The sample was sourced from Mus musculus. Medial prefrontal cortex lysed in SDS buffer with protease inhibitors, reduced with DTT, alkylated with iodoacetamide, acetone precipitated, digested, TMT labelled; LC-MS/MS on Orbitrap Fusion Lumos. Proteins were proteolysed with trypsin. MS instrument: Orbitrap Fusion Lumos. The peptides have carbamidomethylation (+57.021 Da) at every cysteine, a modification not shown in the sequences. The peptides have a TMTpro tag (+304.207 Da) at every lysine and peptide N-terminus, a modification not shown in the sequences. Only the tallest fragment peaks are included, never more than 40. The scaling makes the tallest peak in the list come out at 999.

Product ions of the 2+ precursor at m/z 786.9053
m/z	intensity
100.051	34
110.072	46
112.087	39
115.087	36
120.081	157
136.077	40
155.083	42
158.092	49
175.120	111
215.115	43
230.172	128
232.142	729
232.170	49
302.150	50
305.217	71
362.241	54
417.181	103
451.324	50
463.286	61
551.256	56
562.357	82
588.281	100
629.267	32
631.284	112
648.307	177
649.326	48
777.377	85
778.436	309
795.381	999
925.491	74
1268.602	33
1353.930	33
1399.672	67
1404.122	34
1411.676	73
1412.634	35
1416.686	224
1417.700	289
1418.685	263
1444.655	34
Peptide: GTVTDFPGFDGR
Est. probability: 99%
Precursor error: +3.5 ppm
Bond coverage: 8 of 11
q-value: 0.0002
From protein: Annexin A5 (Anxa5, P48036)
Organism: Mus musculus
Precursor neutral mass: 1571.796 Da
Peak labels:
100.051	34	unassigned
110.072	46	unassigned
112.087	39	imm(R-17)
115.087	36	unassigned
120.081	157	imm(F)
136.077	40	unassigned
155.083	42	internal PG
158.092	49	y1-17
175.120	111	y1
215.115	43	y2-17
230.172	128	unassigned
232.142	729	y2
232.170	49	unassigned
302.150	50	internal FPG
305.217	71	whole tag
362.241	54	b1
417.181	103	internal DFPG
451.324	50	unassigned
463.286	61	b2
551.256	56	y5
562.357	82	b3
588.281	100	unassigned
629.267	32	unassigned
631.284	112	y6-17
648.307	177	y6
649.326	48	unassigned
777.377	85	y7-18
778.436	309	b5
795.381	999	y7
925.491	74	b6
1268.602	33	unassigned
1353.930	33	unassigned
1399.672	67	unassigned
1404.122	34	unassigned
1411.676	73	unassigned
1412.634	35	unassigned
1416.686	224	unassigned
1417.700	289	unassigned
1418.685	263	unassigned
1444.655	34	unassigned